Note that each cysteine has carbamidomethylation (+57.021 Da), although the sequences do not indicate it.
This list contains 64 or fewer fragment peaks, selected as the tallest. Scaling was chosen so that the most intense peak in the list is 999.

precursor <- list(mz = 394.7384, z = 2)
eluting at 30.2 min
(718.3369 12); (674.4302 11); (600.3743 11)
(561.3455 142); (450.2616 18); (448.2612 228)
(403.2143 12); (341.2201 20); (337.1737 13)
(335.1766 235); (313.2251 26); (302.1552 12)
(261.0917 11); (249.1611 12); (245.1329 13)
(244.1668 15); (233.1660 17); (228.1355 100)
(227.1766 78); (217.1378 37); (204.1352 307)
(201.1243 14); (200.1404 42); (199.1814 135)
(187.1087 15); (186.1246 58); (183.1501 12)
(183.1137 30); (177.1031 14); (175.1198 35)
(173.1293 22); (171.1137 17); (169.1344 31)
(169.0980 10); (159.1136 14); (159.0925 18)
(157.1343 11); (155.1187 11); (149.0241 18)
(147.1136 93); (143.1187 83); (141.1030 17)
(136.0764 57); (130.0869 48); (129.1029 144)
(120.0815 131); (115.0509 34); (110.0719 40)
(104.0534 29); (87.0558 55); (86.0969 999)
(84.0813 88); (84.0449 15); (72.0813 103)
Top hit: GGLILMGK (75%) or GGIILMGK (25%)
Annotated peaks for the first candidate:
(718.3369 12) [?]; (674.4302 11) [y6]; (600.3743 11) [?]
(561.3455 142) [y5]; (450.2616 18) [?]; (448.2612 228) [y4]
(403.2143 12) [?]; (341.2201 20) [b4]; (337.1737 13) [?]
(335.1766 235) [y3]; (313.2251 26) [a4]; (302.1552 12) [internal LMG]
(261.0917 11) [?]; (249.1611 12) [?]; (245.1329 13) [internal LM]
(244.1668 15) [?]; (233.1660 17) [?]; (228.1355 100) [b3]
(227.1766 78) [internal LI]; (217.1378 37) [internal LM-CO]; (204.1352 307) [y2]
(201.1243 14) [?]; (200.1404 42) [a3]; (199.1814 135) [internal LI-CO]
(187.1087 15) [y2-NH3]; (186.1246 58) [y2-H2O]; (183.1501 12) [?]
(183.1137 30) [?]; (177.1031 14) [?]; (175.1198 35) [?]
(173.1293 22) [?]; (171.1137 17) [internal GL]; (169.1344 31) [?]
(169.0980 10) [?]; (159.1136 14) [?]; (159.0925 18) [?]
(157.1343 11) [?]; (155.1187 11) [?]; (149.0241 18) [?]
(147.1136 93) [y1]; (143.1187 83) [internal GL-CO]; (141.1030 17) [?]
(136.0764 57) [?]; (130.0869 48) [y1-NH3]; (129.1029 144) [y1-H2O]
(120.0815 131) [?]; (115.0509 34) [b2]; (110.0719 40) [?]
(104.0534 29) [imm. M]; (87.0558 55) [a2]; (86.0969 999) [imm. L/I]
(84.0813 88) [imm. K-NH3]; (84.0449 15) [?]; (72.0813 103) [?]

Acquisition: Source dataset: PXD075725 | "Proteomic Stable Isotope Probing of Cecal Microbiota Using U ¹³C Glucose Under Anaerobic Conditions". Experimental condition: organism: mouse cecal microbiota; treatment: 100% U-13C glucose labelling; medium: deoxygenated M9 medium with 0.3 g/L sodium thioglycolate; setting: anaerobic incubation. Cleavage enzyme: trypsin. Spectra were recorded on Orbitrap Fusion Lumos using HCD fragmentation.